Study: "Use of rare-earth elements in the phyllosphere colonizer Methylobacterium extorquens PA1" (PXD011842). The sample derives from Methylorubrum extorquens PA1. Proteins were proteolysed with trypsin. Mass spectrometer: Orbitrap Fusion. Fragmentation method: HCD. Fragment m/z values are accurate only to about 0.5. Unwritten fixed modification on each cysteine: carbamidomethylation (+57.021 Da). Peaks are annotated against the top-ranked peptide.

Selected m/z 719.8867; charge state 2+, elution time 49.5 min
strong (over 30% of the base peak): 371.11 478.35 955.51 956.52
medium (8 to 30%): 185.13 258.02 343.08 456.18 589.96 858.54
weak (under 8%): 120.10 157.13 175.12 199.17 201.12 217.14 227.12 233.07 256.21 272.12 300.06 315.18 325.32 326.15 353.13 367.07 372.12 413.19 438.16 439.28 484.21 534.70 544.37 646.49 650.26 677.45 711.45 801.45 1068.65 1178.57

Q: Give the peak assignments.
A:
y1 175.12
b2 185.13
b3 256.21
a4 343.08
b4-H2O 353.13
b4 371.11
b4+i 372.12
y4-NH3 or a5 456.18
y10²⁺ 478.35
b5 484.21
y5 544.37
b8-H2O 677.45
y8 801.45
y9 858.54
y10 955.51
y10+i 956.52
y11 1068.65

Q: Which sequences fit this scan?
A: LAADIPGGAEAVAQR (prob. 99%)

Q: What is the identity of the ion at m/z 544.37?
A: You are looking at y5 at m/z 544.37, which corresponds to the last 5 residues (AVAQR), charge 1+.